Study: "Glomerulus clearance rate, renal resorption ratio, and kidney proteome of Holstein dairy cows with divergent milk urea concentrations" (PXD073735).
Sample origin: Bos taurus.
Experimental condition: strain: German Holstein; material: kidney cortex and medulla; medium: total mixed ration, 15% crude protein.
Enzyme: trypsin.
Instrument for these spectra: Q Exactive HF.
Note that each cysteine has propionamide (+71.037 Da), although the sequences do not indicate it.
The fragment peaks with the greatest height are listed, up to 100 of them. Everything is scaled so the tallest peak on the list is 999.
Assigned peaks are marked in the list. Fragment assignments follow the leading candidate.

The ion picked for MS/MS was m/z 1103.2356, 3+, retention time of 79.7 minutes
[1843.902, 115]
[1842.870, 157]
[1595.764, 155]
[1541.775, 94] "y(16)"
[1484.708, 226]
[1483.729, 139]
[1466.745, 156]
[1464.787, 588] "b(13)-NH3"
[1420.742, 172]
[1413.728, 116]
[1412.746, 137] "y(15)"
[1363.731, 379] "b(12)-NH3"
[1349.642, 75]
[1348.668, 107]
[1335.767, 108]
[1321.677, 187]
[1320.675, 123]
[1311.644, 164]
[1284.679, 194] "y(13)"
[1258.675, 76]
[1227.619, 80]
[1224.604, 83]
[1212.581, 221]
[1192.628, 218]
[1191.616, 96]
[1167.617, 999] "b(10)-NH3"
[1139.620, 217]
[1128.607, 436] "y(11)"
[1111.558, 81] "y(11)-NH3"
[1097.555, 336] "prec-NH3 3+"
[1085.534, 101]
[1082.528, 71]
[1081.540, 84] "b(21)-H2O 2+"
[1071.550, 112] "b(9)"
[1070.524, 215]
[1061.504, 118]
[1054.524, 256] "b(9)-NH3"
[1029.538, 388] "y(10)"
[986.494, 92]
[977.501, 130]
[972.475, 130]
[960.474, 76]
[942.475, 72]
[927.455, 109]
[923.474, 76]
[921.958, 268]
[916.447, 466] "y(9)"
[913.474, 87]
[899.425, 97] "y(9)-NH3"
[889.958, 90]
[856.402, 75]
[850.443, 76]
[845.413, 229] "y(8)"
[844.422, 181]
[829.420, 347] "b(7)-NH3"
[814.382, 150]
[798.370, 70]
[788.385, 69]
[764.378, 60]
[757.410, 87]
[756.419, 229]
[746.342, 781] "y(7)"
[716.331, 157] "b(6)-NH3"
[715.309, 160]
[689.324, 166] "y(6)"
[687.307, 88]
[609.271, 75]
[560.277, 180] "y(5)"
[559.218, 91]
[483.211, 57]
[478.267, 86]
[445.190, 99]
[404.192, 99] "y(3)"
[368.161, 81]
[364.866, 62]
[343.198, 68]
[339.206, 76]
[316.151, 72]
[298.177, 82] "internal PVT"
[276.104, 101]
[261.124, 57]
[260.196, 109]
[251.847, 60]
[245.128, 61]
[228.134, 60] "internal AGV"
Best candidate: QGLYDRLPQLPVTPGMEGAGVVIAVGEGVNDR (very likely, 90%)
Elemental formula: C144H235N41O46S | Mass error: -5.5 ppm | Share of listed intensity explained: 49% | Cleavages seen: 12 of 31 | Taxon: Bos taurus